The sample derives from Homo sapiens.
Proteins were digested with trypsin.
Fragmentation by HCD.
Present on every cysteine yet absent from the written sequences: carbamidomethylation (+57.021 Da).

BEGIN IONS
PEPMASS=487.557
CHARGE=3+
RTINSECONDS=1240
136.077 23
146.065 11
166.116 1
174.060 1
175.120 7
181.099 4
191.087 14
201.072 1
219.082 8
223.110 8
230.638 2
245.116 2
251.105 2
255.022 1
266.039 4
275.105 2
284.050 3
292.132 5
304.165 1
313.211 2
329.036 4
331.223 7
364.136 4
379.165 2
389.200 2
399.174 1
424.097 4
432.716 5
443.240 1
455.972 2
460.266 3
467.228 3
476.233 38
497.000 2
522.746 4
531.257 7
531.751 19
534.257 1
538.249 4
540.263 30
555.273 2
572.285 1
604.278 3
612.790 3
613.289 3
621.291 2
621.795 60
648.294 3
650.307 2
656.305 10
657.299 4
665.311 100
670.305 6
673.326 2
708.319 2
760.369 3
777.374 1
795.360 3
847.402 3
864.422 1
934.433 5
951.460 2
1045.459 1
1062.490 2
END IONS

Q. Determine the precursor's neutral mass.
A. Applying (m/z − 1.00728) × 3 yields 1459.649 Da.

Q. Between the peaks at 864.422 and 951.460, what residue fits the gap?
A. The gap is 87.038, which matches serine (S), residue mass 87.032.

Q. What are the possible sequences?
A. MSYQSSSTEERR, probability 99%

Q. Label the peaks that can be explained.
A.
* 665.311 = y11 2+
* 621.795 = y10 2+
* 476.233 = y8 2+
* 540.263 = y9 2+
* 136.077 = imm Y
* 531.751 = y9-NH3 2+
* 191.087 = a2
* 656.305 = y11-H2O 2+
* 219.082 = b2
* 223.110 = internal-SY-CO
* 175.120 = y1
* 531.257 = y9-H2O 2+
* 331.223 = y2
* 432.716 = y7 2+
* 934.433 = y8-NH3
* 292.132 = internal-YQ
* 364.136 = b3-H2O
* 847.402 = y7-NH3
* 613.289 = y10-H2O 2+ iso1
* 467.228 = y8-H2O 2+
* 612.790 = y10-H2O 2+
* 460.266 = y3
* 760.369 = y6-NH3
* 389.200 = y6 2+
* 251.105 = internal-SY
* 673.326 = y5-NH3
* 230.638 = y3 2+
* 951.460 = y8
* 379.165 = internal-SYQ
* 313.211 = y2-H2O
* 1062.490 = y9-NH3
* 201.072 = b2-H2O
* 572.285 = y4-NH3
* 166.116 = y2 2+
* 443.240 = y3-NH3
* 864.422 = y7

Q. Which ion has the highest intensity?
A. m/z 665.311 is y11 2+: the last 11 residues (SYQSSSTEERR), charge 2+.